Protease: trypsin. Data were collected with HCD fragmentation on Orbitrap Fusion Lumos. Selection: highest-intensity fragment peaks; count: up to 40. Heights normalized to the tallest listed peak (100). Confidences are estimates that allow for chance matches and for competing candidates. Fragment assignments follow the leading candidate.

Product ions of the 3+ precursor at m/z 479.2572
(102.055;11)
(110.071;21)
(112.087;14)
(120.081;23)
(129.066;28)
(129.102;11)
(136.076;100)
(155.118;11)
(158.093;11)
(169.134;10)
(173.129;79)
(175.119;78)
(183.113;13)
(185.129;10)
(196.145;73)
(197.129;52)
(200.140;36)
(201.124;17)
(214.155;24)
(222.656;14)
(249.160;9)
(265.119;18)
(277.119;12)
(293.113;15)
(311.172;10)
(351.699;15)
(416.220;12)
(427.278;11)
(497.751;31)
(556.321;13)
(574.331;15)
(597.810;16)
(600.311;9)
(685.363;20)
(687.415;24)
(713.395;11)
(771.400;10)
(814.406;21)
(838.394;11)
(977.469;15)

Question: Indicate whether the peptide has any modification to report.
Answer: No modifications to list.

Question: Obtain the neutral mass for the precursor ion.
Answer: (m/z − 1.00728) × 3 = 1434.750 Da.

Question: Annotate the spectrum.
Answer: 136.076 -> imm Y; 173.129 -> internal IS-CO; 175.119 -> y1+; 497.751 -> y7++; 214.155 -> a2+; 814.406 -> y6-NH3+; 685.363 -> y5-NH3+; 265.119 -> internal YE-CO; 201.124 -> internal IS; 597.810 -> y9++; 293.113 -> internal YE; 351.699 -> y5++; 977.469 -> y7-NH3+; 222.656 -> y3++; 112.087 -> imm R-NH3; 183.113 -> internal IS-H2O; 556.321 -> y4-NH3+; 416.220 -> y6++; 102.055 -> imm E; 158.093 -> y1-NH3+; 427.278 -> y3-NH3+; 311.172 -> b3-H2O+

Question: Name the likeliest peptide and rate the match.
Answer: QISLYEEEIRR
Probability correct: 0.99

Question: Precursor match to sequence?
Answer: Referenced to the computed m/z of 479.2562, the error is +2.1 ppm.